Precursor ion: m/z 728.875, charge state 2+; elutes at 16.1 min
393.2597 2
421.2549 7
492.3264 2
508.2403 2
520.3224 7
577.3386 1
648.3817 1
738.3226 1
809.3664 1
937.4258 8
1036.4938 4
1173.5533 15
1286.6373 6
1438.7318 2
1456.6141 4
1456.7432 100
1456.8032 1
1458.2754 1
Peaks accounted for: 508.2403 [y4] | 738.3226 [y6] | 809.3664 [y7] | 937.4258 [y9] | 1036.4938 [y10] | 1173.5533 [y11] | 1286.6373 [y12] | 421.2549 [b4] | 520.3224 [b5] | 577.3386 [b6] | 648.3817 [b7] | 393.2597 [a4] | 492.3264 [a5] | 1456.7432 [precursor]
What it could be:
* AVIHVGAATETEMK (0.99)
Calculated mass: 1455.7392 Da
Explained intensity: 95%
Bonds covered: 8 of 13
From protein: Chaperonin GroEL (groEL, B2UKV8)
Taxon: Akkermansia muciniphila
Observed mass: 1455.735 Da
Peptide ends: one end was not made by the enzyme

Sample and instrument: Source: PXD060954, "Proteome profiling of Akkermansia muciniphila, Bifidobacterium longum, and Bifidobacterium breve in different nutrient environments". Biological source: Akkermansia muciniphila ATCC BAA-835. Experimental condition: strain: ATCC BAA-835; treatment: monoculture; medium: BHI base medium; material: cell pellet; time: 24 h. The protease here was trypsin. Which instrument? timsTOF Pro.